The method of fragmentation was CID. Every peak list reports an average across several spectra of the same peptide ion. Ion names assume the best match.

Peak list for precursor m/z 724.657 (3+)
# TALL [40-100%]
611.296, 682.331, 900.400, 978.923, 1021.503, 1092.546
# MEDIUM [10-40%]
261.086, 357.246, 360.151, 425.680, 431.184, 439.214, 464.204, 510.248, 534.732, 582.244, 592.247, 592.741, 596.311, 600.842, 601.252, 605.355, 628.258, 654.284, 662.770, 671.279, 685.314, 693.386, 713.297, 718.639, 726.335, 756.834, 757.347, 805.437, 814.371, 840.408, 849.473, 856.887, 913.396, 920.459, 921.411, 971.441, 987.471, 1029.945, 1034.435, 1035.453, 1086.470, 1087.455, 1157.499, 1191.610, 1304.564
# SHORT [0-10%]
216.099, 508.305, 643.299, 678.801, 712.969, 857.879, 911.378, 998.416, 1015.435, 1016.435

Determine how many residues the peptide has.
The peptide is 20 residues long.

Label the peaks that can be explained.
y3 +YEK (439.214); y4 +A (510.248); y5 +T (611.296); y6 +A (682.331); y8 +SM (900.400); y9 +A (971.441); y11 +AD (1157.499); y12 +F (1304.564); y14 2+ +HA (756.834); y16 2+ +SI (856.887); y17 2+ +E (921.411); y18 2+ +D (978.923); b9 (1015.435); b10 +A (1086.470); b11 2+ +D (601.252); b8-H2O 2+ (425.680); b9-NH3 (998.416); b10-H2O 2+ (534.732); b11-H2O 2+ (592.247); b11-NH3 2+ (592.741); b12-NH3 2+ (628.258); b13-H2O 2+ (671.279); precursor-H2O 3+ (718.639); y14 2+ isotope (757.347); b9 isotope (1016.435); b10 isotope (1087.455)

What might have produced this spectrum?
NTDESIHAFADASMATAYEK
P(correct): 99%

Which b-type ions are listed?
b9, b10 and b11.

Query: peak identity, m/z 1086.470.
The signal at m/z 1086.470 is annotated b10: the first 10 residues (NTDESIHAFA), charge 1+.